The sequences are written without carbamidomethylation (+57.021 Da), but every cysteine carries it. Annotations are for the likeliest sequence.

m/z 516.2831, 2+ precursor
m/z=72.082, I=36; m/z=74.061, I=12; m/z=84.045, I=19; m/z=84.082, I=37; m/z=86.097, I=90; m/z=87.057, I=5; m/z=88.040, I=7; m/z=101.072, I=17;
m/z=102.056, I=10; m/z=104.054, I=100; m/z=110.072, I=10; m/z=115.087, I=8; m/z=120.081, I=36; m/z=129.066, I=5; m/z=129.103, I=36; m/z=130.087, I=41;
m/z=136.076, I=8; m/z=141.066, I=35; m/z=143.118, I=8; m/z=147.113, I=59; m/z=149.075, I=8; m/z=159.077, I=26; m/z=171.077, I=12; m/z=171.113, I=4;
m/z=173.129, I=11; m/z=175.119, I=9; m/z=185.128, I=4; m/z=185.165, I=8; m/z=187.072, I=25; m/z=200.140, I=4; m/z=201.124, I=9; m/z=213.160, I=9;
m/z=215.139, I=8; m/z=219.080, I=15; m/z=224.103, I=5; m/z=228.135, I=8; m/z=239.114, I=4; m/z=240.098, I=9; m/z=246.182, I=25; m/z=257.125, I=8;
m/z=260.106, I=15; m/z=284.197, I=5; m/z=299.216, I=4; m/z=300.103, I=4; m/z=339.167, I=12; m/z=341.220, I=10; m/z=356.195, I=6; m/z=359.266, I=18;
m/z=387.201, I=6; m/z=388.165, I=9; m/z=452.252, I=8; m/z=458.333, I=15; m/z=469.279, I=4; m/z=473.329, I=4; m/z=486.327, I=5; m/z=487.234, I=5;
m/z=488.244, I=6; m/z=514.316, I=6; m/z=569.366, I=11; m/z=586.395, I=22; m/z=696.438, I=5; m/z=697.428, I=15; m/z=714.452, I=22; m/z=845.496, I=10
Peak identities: 147.113 y1, 246.182 y2, 359.266 y3, 458.333 y4, 586.395 y5, 714.452 y6, 845.496 y7, 187.072 b2, 129.103 y1-H2O, 130.087 y1-NH3, 569.366 y5-NH3, 697.428 y6-NH3, 300.103 b3-H2O, 159.077 a2, 185.165 int(VL-CO), 200.140 int(QV-CO), 213.160 int(VL), 228.135 int(QV), 257.125 int(QQ), 260.106 int(MQ), 341.220 int(QVL), 356.195 int(QQV), 388.165 int(MQQ), 469.279 int(QQVL), 487.234 int(MQQV), 72.082 immonium V, 84.045 immonium Q-NH3, 84.082 immonium K-NH3, 86.097 immonium L/I, 88.040 immonium D, 101.072 immonium Q, 104.054 immonium M
Best match: ADMQQVLVK
Reliability: 0.99
Modifications: none | Formula: C44H78N12O14S | Calculated monoisotopic mass: 1030.5481 Da | Intensity explained: 71% | Source protein: Monocarboxylate transporter 7 (SLC16A6, O15403) | Residues the ladder does not order: A1-D2

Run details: Organism: Homo sapiens. The sample: material: cell line; strain: CAOV3. Digestion of the proteins employed trypsin. Fragmentation by HCD.